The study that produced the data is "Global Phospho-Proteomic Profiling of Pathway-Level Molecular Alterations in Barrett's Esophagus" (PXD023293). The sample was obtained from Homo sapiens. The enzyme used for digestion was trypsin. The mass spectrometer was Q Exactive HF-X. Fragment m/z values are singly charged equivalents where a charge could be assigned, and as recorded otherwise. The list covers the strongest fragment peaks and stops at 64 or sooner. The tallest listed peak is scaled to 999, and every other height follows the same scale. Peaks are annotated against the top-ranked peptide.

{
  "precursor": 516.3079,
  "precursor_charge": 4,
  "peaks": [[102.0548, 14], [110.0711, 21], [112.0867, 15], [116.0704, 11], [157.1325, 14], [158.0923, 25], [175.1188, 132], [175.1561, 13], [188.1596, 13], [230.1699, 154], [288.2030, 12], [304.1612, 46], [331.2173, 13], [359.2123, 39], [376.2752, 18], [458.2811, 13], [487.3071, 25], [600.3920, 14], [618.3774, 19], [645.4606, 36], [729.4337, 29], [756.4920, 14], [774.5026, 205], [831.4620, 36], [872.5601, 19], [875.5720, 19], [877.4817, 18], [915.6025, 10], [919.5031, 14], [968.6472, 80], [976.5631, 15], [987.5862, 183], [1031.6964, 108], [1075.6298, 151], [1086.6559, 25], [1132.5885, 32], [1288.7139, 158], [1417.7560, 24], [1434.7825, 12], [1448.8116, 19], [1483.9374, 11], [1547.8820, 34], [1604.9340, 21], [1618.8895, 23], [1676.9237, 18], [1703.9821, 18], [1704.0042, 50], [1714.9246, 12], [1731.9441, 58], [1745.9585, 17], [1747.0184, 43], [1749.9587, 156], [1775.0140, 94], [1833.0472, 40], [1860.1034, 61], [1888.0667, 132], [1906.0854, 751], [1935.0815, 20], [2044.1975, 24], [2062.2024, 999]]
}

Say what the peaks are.
y1 +R 175.1188; y2 +L 288.2030; y3 +K(+229.16) 645.4606; y4 +E 774.5026; y6 +SD 976.5631; y7 +V 1075.6298; y10 +GK(+229.16)D 1604.9340; y11 +V 1704.0042; b1 +(+229.16)-E 359.2123; b2 +V 458.2811; b4 +GK(+229.16) 872.5601; b5 +D 987.5862; b6 +V 1086.6559; b8 +SD 1288.7139; b9 +E 1417.7560; b10 +K(+229.16) 1775.0140; y1-NH3 158.0923; y4-H2O 756.4920; a1 331.2173; a3 487.3071; a10 1747.0184; p 2062.2024; internal EK(+229.16)L 600.3920; imm(E) 102.0548; imm(R-NH3) 112.0867; tag ion 230.1699

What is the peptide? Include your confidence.
(+229.16)-EVGK(+229.16)DVSDEK(+229.16)LR (prob. 99%)

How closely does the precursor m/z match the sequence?
The error is -0.7 ppm relative to the theoretical m/z of 516.3082.